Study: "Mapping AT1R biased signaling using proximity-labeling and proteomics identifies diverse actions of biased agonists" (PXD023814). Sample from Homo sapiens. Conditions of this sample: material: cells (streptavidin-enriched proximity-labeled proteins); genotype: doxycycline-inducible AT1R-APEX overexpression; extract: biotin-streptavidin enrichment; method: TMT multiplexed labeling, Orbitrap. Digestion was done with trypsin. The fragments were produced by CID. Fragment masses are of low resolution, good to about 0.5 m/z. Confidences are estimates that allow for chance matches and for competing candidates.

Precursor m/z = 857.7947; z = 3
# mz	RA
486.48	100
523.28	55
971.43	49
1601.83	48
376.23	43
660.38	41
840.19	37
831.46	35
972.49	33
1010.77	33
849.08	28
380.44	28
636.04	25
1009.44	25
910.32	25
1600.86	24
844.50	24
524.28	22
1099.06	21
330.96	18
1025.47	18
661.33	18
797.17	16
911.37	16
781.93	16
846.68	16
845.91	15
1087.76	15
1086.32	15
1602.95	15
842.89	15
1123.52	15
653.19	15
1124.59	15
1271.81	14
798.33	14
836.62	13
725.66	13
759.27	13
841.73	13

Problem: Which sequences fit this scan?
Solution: {"[+229.1629]-YFLGSIVNFSQDPDVHFK[+229.1629]": "firm, 99%"}

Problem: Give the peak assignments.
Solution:
y1	376.23
y2	523.28
y3	660.38
y3++	330.96
y4	759.27
y4++	380.44
y6	971.43
y6++	486.48
y7	1086.32
y11++	781.93
y12++	831.46
b3	653.19
b5	797.17
b6	910.32
b7	1009.44
b8	1123.52
b9++	636.04
b12	1600.86
b16++	1025.47
b13-H2O++	840.19
y2 13C	524.28
y3 13C	661.33
b6 13C	911.37
y6 13C	972.49

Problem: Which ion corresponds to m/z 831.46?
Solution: Identity of m/z 831.46: y12++ - the last 12 residues (VNFSQDPDVHFK), charge 2+.

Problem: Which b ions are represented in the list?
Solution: b3, b5, b6, b7, b8, b9, b12 and b16.

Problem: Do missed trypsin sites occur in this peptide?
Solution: No missed sites.

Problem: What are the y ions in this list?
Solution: y1, y2, y3, y4, y6, y7, y11 and y12.